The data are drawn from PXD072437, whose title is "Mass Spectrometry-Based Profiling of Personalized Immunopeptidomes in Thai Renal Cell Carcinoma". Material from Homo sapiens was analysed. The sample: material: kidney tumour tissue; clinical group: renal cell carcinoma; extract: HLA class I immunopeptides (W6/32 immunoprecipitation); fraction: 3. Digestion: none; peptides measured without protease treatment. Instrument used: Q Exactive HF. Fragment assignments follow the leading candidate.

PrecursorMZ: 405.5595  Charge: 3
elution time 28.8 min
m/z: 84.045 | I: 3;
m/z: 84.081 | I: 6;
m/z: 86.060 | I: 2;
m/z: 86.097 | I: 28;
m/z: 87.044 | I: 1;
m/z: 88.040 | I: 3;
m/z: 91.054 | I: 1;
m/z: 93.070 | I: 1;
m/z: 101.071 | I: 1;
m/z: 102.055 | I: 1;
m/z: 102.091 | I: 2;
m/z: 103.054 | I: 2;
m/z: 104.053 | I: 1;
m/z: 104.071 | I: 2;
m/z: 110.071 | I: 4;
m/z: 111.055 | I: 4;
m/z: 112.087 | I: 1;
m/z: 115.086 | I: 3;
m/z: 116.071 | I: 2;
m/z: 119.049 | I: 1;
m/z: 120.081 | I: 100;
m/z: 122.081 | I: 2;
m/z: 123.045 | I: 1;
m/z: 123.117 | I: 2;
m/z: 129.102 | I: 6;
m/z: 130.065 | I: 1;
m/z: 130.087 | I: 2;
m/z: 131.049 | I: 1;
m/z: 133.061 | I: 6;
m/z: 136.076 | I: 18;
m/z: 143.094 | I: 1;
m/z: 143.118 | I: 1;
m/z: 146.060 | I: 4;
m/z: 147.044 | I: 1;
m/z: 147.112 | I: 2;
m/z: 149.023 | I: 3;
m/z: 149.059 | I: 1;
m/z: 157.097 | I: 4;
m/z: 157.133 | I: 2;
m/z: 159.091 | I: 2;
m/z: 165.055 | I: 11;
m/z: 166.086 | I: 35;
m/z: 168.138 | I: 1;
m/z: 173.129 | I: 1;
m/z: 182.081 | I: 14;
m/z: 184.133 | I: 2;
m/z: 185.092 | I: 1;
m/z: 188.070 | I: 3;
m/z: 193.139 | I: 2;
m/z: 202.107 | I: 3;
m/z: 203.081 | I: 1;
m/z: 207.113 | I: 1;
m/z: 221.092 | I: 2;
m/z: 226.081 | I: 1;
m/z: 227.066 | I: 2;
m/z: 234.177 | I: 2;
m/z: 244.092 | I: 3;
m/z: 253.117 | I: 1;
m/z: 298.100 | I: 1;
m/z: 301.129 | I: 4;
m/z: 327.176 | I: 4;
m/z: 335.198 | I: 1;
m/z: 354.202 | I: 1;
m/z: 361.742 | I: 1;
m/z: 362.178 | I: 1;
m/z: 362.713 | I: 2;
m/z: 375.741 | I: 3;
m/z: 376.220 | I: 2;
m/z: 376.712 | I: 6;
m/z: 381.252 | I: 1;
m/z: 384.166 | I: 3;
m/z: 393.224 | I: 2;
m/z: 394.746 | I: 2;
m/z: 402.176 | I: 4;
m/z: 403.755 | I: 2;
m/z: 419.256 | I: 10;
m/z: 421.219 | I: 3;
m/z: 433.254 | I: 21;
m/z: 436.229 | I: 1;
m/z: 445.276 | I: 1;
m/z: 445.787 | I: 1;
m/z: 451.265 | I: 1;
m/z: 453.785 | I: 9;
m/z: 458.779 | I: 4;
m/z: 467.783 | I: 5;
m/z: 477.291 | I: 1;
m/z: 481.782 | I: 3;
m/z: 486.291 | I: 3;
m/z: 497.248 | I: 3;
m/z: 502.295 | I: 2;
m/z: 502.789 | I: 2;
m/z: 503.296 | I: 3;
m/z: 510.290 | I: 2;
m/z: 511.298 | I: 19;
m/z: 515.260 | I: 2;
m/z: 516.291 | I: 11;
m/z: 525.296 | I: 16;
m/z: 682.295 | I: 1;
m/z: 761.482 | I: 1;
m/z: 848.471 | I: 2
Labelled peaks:
y1	166.086
y2	253.117
y8(2+)	486.291
b2	244.092
b4	497.248
b5(2+)	327.176
b6(2+)	376.712
b7(2+)	433.254
b8(2+)	481.782
b9(2+)	525.296
y8-H2O(2+)	477.291
b2-H2O	226.081
b2-NH3	227.066
b7-NH3	848.471
b9-H2O(2+)	516.291
a1	88.040
int. PS-CO	157.097
int. PS	185.092
Q-NH3 immonium	84.045
L/I immonium	86.097
Q immonium	101.071
R-NH3 immonium	112.087
F immonium	120.081
Top candidate: DQPRRVLPSF (prob. 99%)
Elemental formula: C54H87N17O15
Intensity explained: 52%
Bond coverage: 7 of 9
Protein match: Sentrin-specific protease 2 (SENP2, Q9HC62)
Protein positions: 140-149
Protein's organism: Homo sapiens
Residues whose order the peaks leave open: D1-Q2, P3-R4